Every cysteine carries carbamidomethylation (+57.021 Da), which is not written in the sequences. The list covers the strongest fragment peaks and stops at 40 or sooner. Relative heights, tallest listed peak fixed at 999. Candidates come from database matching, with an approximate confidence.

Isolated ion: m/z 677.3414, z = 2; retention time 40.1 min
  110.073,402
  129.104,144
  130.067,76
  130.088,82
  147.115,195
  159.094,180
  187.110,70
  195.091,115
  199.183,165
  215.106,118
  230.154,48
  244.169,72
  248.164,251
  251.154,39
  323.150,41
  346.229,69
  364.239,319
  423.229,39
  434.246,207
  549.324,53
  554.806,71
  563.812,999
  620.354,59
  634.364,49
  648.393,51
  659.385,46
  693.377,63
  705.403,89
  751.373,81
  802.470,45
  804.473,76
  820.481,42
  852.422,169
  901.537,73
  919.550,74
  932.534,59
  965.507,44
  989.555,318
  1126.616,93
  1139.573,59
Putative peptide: VDSSLTAEQFEK
Estimated confidence: 99%
Other possibilities: none
Modified residues: none; Chemical formula: C58H92N14O23; Explained intensity: 19%; Cleavages seen: 6 of 11; Precursor neutral mass: 1352.668 Da
Fragment ions: 129.104 [y1-H2O]; 130.088 [y1-NH3]; 147.115 [y1]; 187.110 [a2]; 215.106 [b2]; 423.229 [y3]; 751.373 [y6]; 852.422 [y7]; 965.507 [y8]; 1139.573 [y10]
Apparently also in the isolation window: LIHGQVATVWTK (2+), giving 248.164 [y2]; 364.239 [b3]; 434.246 [y3]; 549.324 [b5]; 634.364 [y5]; 648.393 [b6]; 705.403 [y6]; 804.473 [y7]; 820.481 [b8]; 919.550 [b9]; 932.534 [y8]; 989.555 [y9]; 1126.616 [y10]

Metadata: Experimental condition: material: bacterial cells; medium: meat simulation medium; time: exponential growth phase. Proteolysis: trypsin. Instrument: Q Exactive HF-X; fragmentation: HCD.